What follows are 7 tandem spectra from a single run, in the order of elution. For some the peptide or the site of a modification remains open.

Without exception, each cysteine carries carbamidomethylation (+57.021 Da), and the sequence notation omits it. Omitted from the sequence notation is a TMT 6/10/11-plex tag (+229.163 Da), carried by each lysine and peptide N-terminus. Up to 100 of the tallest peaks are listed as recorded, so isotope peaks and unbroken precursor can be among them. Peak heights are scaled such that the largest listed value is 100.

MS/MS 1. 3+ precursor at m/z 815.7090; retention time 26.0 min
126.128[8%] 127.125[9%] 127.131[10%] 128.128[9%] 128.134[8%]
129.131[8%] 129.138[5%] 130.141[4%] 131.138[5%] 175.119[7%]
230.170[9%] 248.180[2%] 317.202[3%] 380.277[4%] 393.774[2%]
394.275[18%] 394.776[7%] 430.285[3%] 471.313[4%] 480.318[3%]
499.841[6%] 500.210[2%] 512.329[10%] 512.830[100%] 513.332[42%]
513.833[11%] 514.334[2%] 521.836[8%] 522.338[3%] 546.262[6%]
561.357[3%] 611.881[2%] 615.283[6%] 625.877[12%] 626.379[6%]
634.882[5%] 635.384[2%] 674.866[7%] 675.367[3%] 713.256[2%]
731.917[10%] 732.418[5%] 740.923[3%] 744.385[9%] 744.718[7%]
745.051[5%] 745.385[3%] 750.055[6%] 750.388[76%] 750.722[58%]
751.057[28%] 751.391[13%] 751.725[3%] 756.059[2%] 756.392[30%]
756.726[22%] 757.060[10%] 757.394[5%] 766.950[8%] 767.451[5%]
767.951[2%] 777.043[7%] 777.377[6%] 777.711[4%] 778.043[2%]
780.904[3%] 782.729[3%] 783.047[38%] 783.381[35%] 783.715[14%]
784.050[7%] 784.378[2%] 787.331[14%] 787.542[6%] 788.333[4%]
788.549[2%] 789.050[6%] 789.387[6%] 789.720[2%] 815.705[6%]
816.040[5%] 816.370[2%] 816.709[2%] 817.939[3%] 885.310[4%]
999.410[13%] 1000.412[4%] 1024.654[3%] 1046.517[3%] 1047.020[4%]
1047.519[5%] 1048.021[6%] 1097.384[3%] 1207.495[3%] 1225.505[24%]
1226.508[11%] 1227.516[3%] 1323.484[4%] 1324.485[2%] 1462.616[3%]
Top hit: SLKPGT[Phospho]PEPDGDS[Phospho]NQER 0.99
Modified residues: phosphorylation on T6 and phosphorylation on S13; Molecular formula: C90[13C]8H161N25[15N]2O41P2; Measured neutral mass: 2444.105 Da
Fragment assignments: tag reporter 126.128; tag reporter 127.125; tag reporter 127.131; tag reporter 128.128; tag reporter 128.134; tag reporter 129.131; tag reporter 129.138; tag reporter 130.141; tag reporter 131.138; y1 175.119; tag ion 230.170; b1 317.202; b3 2+ 394.275; b3 2+ M+1 394.776; b2 430.285; b5 2+ 471.313; y9-H3PO4 2+ 500.210; b6-H3PO4 2+ 512.830; b6-H3PO4 2+ M+1 513.332; b6-H3PO4 2+ M+2 513.833; b6-H3PO4 2+ M+3 514.334; y4 546.262; b7-H3PO4 2+ 561.357; y5-H3PO4 615.283; b8-H3PO4 2+ 625.877; b8-H3PO4 2+ M+1 626.379; b8 2+ 674.866; b8 2+ M+1 675.367; y5 713.256; b10-H3PO4 2+ 731.917; b10-H3PO4 2+ M+1 732.418; b10 2+ 780.904; precursor-H3PO4 3+ 783.047; precursor-H3PO4 3+ M+1 783.381; precursor-H3PO4 3+ M+2 783.715; precursor-H3PO4 3+ M+3 784.050; y7-H3PO4 787.331; b3 787.542; y7-H3PO4 M+1 788.333; b3 M+1 788.549; precursor 3+ 815.705; precursor 3+ M+1 816.040; precursor 3+ M+2 816.370; precursor 3+ M+3 816.709; b12-H3PO4 2+ 817.939; y7 885.310; y9-H3PO4 999.410; y9-H3PO4 M+1 1000.412; b6-H3PO4 1024.654; y9 1097.384; y11-H3PO4 1225.505; y11-H3PO4 M+1 1226.508; y11-H3PO4 M+2 1227.516; y11 1323.484; y11 M+1 1324.485

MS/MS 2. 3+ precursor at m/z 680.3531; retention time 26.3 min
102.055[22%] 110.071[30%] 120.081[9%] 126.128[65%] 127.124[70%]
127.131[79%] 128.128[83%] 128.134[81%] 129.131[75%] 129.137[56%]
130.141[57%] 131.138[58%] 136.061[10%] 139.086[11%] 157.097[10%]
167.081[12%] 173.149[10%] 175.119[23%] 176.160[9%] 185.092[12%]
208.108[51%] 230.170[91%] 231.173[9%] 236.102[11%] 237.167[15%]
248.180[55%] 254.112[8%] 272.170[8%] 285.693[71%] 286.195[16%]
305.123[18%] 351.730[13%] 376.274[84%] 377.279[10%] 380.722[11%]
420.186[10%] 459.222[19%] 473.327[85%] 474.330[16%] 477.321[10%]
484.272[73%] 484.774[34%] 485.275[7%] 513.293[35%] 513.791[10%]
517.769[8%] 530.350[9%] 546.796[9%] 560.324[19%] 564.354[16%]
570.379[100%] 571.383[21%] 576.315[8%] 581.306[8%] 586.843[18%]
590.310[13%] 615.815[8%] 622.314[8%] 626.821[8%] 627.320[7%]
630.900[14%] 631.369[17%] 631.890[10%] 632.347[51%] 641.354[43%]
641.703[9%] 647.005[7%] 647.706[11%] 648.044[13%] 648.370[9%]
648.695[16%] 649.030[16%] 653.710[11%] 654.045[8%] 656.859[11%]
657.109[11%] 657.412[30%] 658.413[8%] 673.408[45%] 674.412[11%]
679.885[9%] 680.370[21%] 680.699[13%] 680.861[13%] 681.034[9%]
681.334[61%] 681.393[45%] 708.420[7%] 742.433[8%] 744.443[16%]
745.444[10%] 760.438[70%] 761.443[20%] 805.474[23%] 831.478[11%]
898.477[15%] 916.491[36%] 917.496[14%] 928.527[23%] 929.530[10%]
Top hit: TQTLSSS[Phospho]PPSSSPPK 0.85; or TQTLSS[Phospho]SPPSSSPPK 0.10
Positional isomers that this scan does not fully resolve.
Modified residues: phosphorylation on S7; Molecular formula: C79[13C]8H146N19[15N]2O32P; Measured neutral mass: 2038.037 Da
Fragment assignments for the leading candidate: tag reporter 126.128; tag reporter 127.124; tag reporter 127.131; tag reporter 128.128; tag reporter 128.134; tag reporter 129.131; tag reporter 129.137; tag reporter 130.141; tag reporter 131.138; tag ion 230.170; tag ion M+1 231.173; y2 2+ 237.167; y3 2+ 285.693; y3 2+ M+1 286.195; y1 376.274; y1 M+1 377.279; y2 473.327; y2 M+1 474.330; y8 2+ 513.293; y8 2+ M+1 513.791; b3 560.324; y3 570.379; y3 M+1 571.383; y4 657.412; y4 M+1 658.413; b4 673.408; b4 M+1 674.412; b5-H2O 742.433; y5 744.443; y5 M+1 745.444; b5 760.438; b5 M+1 761.443; y6 831.478; b7-H3PO4 916.491; b7-H3PO4 M+1 917.496; y7 928.527; y7 M+1 929.530

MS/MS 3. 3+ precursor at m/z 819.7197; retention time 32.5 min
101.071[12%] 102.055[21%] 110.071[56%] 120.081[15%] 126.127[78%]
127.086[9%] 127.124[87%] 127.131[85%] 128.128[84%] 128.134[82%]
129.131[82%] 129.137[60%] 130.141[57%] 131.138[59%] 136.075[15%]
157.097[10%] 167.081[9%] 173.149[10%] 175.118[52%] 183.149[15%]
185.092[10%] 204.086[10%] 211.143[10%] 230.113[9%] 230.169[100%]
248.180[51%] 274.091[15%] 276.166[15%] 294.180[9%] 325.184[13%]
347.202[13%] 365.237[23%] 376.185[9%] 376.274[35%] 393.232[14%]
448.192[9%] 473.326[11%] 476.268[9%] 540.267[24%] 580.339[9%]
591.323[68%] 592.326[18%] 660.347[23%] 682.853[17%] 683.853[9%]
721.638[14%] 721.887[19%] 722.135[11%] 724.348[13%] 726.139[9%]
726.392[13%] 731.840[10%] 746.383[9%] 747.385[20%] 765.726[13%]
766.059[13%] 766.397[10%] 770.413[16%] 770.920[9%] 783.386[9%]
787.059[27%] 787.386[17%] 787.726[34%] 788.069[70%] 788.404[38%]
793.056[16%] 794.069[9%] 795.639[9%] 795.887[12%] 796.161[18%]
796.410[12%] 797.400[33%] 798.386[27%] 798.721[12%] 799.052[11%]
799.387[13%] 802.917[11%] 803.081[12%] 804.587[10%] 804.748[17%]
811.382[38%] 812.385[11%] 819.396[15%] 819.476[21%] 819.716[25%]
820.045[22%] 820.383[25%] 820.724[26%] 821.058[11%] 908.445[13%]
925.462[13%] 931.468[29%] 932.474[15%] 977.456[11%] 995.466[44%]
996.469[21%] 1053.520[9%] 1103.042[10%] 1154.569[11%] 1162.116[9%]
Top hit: YM[Oxidation]PSSPSPLTQQHS[Phospho]PFATR 0.99
Modified residues: oxidation on M2 and phosphorylation on S14; Molecular formula: C102[13C]4H163N27[15N]O35PS; Measured neutral mass: 2456.137 Da
Fragment assignments: Q immonium 101.071; H immonium 110.071; F immonium 120.081; tag reporter 126.127; tag reporter 127.124; tag reporter 127.131; tag reporter 128.128; tag reporter 128.134; tag reporter 129.131; tag reporter 129.137; tag reporter 130.141; tag reporter 131.138; Y immonium 136.075; y1 175.118; tag ion 230.169; y2 276.166; y3 347.202; a1 365.237; b1 393.232; y7 2+ 448.192; b2-CH4SO 476.268; b2 540.267; y5 591.323; y5 M+1 592.326; y6-H3PO4 660.347; y12-H3PO4 2+ 682.853; b4 724.348; y12 2+ 731.840; b5-CH4SO 747.385; a5 783.386; precursor-H3PO4 3+ 787.059; y7-H3PO4 797.400; precursor-CH4SO 3+ 798.386; precursor-CH4SO 3+ M+1 798.721; precursor-CH4SO 3+ M+2 799.052; precursor-CH4SO 3+ M+3 799.387; b5 811.382; b5 M+1 812.385; precursor 3+ 819.716; precursor 3+ M+1 820.045; precursor 3+ M+2 820.383; precursor 3+ M+3 820.724; y8-H3PO4 925.462; b7-CH4SO 931.468; b7-CH4SO M+1 932.474; b7-H2O 977.456; b7 995.466; b7 M+1 996.469; y9-H3PO4 1053.520; y10-H3PO4 1154.569

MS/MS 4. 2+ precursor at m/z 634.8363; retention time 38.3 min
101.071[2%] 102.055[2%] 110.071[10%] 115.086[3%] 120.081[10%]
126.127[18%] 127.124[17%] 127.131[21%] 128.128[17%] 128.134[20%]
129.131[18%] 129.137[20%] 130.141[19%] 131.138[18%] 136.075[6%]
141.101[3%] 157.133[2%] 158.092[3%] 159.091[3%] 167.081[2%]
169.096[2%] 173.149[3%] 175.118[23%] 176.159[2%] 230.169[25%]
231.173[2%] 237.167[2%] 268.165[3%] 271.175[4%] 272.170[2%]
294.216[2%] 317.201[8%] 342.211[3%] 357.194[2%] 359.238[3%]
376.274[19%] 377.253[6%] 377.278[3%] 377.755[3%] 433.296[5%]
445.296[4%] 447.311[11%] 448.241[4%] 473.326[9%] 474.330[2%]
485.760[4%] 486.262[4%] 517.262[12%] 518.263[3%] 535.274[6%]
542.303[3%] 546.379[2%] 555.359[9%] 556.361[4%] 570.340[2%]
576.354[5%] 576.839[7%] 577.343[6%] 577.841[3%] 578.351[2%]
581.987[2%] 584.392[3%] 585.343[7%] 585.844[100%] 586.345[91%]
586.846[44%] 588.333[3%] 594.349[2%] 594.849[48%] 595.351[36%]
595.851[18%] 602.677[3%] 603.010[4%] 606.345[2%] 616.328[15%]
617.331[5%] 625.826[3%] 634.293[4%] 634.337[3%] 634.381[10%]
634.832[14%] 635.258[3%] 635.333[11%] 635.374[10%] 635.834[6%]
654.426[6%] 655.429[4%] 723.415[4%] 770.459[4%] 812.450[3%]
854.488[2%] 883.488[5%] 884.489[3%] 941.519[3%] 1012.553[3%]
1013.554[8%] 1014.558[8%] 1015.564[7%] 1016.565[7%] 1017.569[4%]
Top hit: SMS[Phospho]VPVALR 0.99
Modified residues: phosphorylation on S3; Molecular formula: C49[13C]4H95N13[15N]O17PS; Measured neutral mass: 1267.658 Da
Fragment assignments: tag reporter 126.127; tag reporter 127.124; tag reporter 127.131; tag reporter 128.128; tag reporter 128.134; tag reporter 129.131; tag reporter 129.137; tag reporter 130.141; tag reporter 131.138; y1-NH3 158.092; y1 175.118; tag ion 230.169; tag ion M+1 231.173; int. PVA 268.165; y2-NH3 271.175; b1 317.201; y3-NH3 342.211; y3 359.238; b2 448.241; b3-H3PO4 517.262; b3-H3PO4 M+1 518.263; y5 555.359; y5 M+1 556.361; precursor-H3PO4 2+ 585.844; precursor-H3PO4 2+ M+1 586.345; precursor-H3PO4 2+ M+2 586.846; b4-H3PO4 616.328; b4-H3PO4 M+1 617.331; precursor-H2O 2+ 625.826; precursor 2+ 634.832; precursor 2+ M+1 635.333; precursor 2+ M+2 635.834; y6 654.426; y6 M+1 655.429; b6-H3PO4 812.450; y8-H3PO4 854.488; b7-H3PO4 883.488; b7-H3PO4 M+1 884.489

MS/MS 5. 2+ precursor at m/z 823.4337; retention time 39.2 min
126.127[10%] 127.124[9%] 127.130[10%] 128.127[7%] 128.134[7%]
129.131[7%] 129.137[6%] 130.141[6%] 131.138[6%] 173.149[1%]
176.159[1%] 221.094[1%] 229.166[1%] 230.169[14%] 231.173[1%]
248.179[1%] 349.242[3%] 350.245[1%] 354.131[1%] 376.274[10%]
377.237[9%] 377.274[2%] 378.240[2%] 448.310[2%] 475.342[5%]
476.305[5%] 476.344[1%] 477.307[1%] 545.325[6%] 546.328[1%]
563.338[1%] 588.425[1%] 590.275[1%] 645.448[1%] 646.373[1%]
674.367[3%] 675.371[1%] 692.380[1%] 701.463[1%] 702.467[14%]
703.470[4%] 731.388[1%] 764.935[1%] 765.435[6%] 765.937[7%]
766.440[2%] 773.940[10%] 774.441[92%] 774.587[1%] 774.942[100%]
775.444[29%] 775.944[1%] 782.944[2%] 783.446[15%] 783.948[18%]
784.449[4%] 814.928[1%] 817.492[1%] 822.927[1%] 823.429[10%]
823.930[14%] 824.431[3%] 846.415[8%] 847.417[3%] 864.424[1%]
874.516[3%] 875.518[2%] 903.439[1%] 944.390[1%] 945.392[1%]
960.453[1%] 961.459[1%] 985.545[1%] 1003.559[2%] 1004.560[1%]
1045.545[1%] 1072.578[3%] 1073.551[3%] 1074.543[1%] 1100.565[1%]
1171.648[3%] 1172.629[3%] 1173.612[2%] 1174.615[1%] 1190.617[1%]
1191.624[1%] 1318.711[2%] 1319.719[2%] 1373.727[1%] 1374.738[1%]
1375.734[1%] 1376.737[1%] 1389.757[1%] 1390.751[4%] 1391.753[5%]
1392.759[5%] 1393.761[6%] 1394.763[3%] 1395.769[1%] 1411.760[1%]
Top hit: FVS[Phospho]EGDGGIVK 0.99
Modified residues: phosphorylation on S3; Molecular formula: C65[13C]8H119N14[15N]2O24P; Measured neutral mass: 1644.853 Da
Fragment assignments: tag reporter 126.127; tag reporter 127.124; tag reporter 127.130; tag reporter 128.127; tag reporter 128.134; tag reporter 129.131; tag reporter 129.137; tag reporter 130.141; tag reporter 131.138; tag ion 230.169; tag ion M+1 231.173; a1 349.242; a1 M+1 350.245; y1 376.274; b1 377.237; y1 M+1 377.274; b1 M+1 378.240; a2 448.310; y2 475.342; b2 476.305; y2 M+1 476.344; b2 M+1 477.307; b3-H3PO4 545.325; b3-H3PO4 M+1 546.328; y3 588.425; y4 645.448; b4-H3PO4 674.367; b4-H3PO4 M+1 675.371; y5 702.467; y5 M+1 703.470; b5-H3PO4 731.388; precursor-H3PO4 2+ 774.441; precursor-H3PO4 2+ M+1 774.942; precursor-H3PO4 2+ M+2 775.444; precursor-H3PO4 2+ M+3 775.944; y6 817.492; precursor 2+ 823.429; precursor 2+ M+1 823.930; precursor 2+ M+2 824.431; b6-H3PO4 846.415; b6-H3PO4 M+1 847.417; y7 874.516; y7 M+1 875.518; b7-H3PO4 903.439; b6 944.390; b6 M+1 945.392; b8-H3PO4 960.453; b8-H3PO4 M+1 961.459; y8-H2O 985.545; y8 1003.559; y8 M+1 1004.560; y9-H3PO4 1072.578; y10-H3PO4 1171.648

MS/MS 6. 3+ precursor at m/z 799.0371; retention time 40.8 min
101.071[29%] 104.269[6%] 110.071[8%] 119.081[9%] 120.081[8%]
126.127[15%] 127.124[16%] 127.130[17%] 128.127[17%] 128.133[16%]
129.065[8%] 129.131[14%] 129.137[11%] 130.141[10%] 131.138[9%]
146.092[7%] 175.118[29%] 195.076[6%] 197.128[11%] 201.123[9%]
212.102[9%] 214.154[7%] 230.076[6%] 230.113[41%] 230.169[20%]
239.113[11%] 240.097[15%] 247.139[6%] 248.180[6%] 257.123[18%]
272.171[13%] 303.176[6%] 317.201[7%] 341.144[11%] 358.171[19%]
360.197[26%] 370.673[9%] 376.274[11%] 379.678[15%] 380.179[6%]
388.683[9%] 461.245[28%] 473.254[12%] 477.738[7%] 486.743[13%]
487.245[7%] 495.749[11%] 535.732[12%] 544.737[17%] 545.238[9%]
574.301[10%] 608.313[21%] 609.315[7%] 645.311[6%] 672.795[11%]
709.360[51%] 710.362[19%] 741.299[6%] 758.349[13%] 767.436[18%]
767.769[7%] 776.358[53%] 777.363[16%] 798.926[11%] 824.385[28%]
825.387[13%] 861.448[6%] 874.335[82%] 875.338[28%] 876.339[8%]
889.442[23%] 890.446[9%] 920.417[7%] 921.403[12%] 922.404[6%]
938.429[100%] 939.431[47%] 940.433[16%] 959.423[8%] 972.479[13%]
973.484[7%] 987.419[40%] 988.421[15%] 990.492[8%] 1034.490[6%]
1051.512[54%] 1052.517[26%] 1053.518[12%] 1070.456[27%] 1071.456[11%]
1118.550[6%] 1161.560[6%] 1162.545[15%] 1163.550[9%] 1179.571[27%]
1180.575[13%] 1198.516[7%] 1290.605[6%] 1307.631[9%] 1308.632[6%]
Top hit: SSS[Phospho]TSDITQQINDTFTGQR 0.80; or SSST[Phospho]SDITQQINDTFTGQR 0.10
Positional isomers that this scan does not fully resolve.
Measured neutral mass: 2394.089 Da
Fragment assignments for the leading candidate: Q immonium 101.071; F immonium 120.081; tag reporter 126.127; tag reporter 127.124; tag reporter 127.130; tag reporter 128.127; tag reporter 128.133; tag reporter 129.131; tag reporter 129.137; tag reporter 130.141; tag reporter 131.138; y1 175.118; int. TQ-H2O 212.102; int. ND 230.076; int. TQ 230.113; tag ion 230.169; int. QQ 257.123; y2 303.176; b1 317.201; int. TQQ 358.171; y3 360.197; y4 461.245; b3-H3PO4 473.254; b4-H3PO4 574.301; y5 608.313; y5 M+1 609.315; y11-H2O 2+ 645.311; y6 709.360; y6 M+1 710.362; b5-H2O 741.299; b6-H3PO4 776.358; b6-H3PO4 M+1 777.363; y7 824.385; y7 M+1 825.387; b6 874.335; b6 M+1 875.338; b6 M+2 876.339; b7-H3PO4 889.442; b7-H3PO4 M+1 890.446; y8-H2O 920.417; y8-NH3 921.403; y8-NH3 M+1 922.404; y8 938.429; y8 M+1 939.431; y8 M+2 940.433; a7 959.423; b7 987.419; b7 M+1 988.421; b8-H3PO4 990.492; y9-NH3 1034.490; y9 1051.512; y9 M+1 1052.517; y9 M+2 1053.518; b8-H2O 1070.456; b8-H2O M+1 1071.456; b9-H3PO4 1118.550; y10-H2O 1161.560; y10-NH3 1162.545; y10-NH3 M+1 1163.550; y10 1179.571; y10 M+1 1180.575; b9-H2O 1198.516; y11-NH3 1290.605; y11 1307.631; y11 M+1 1308.632

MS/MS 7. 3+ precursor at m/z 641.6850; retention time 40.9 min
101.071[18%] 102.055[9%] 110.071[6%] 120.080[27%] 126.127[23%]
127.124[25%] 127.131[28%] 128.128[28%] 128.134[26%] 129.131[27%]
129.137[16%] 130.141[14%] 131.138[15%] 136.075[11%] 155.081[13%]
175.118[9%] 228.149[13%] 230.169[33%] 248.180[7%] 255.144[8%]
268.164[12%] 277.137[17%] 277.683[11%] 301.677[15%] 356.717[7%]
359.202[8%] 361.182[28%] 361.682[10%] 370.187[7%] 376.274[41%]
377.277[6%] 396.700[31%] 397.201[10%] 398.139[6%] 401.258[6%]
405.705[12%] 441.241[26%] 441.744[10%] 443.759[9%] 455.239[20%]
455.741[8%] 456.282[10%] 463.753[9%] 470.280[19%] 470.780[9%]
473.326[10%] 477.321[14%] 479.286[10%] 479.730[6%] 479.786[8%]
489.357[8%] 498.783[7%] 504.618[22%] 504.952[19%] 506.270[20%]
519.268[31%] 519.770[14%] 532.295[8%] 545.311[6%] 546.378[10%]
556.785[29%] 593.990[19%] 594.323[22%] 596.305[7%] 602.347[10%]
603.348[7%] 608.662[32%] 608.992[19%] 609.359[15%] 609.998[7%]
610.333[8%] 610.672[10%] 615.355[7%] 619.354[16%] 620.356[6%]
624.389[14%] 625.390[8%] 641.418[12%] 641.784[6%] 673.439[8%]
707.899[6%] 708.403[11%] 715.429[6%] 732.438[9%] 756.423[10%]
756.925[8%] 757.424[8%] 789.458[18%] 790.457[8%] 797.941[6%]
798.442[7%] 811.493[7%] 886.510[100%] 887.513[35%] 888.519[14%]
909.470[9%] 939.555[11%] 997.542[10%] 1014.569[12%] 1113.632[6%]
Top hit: RS[Phospho]VSAVQPGLLFSPR 0.99
Modified residues: phosphorylation on S2; Molecular formula: C80[13C]4H141N23[15N]O25P; Measured neutral mass: 1922.033 Da
Fragment assignments: Q immonium 101.071; F immonium 120.080; tag reporter 126.127; tag reporter 127.124; tag reporter 127.131; tag reporter 128.128; tag reporter 128.134; tag reporter 129.131; tag reporter 129.137; tag reporter 130.141; tag reporter 131.138; int. PG 155.081; y1 175.118; b2-H3PO4 2+ 228.149; tag ion 230.169; y2-NH3 255.144; int. PGL 268.164; b2 2+ 277.137; b3-H3PO4 2+ 277.683; b5-H3PO4 2+ 356.717; y3 359.202; b4-H2O 2+ 361.182; b4-H2O 2+ M+1 361.682; b4 2+ 370.187; b5-H2O 2+ 396.700; b5-H2O 2+ M+1 397.201; b5 2+ 405.705; y8 2+ 443.759; b6 2+ 455.239; b6 2+ M+1 455.741; b7-H3PO4 2+ 470.280; b7-H3PO4 2+ M+1 470.780; y9-H2O 2+ 498.783; y4 506.270; b7 2+ 519.268; b7 2+ M+1 519.770; b9 2+ 596.305; y5 619.354; y5 M+1 620.356; y6 732.438; y7 789.458; y7 M+1 790.457; b6-H3PO4 811.493; y8 886.510; y8 M+1 887.513; y8 M+2 888.519; b6 909.470; b7-H3PO4 939.555; y9-NH3 997.542; y9 1014.569; y10 1113.632

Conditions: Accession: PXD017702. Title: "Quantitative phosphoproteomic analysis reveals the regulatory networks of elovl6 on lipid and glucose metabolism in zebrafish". The sample originates from Danio rerio. Experimental condition: material: liver; extract: IMAC phosphopeptide enrichment; tmt mix: wild type and elovl6 knockout livers. Digestion of the proteins employed trypsin. Run on Q Exactive Plus, fragmented with HCD.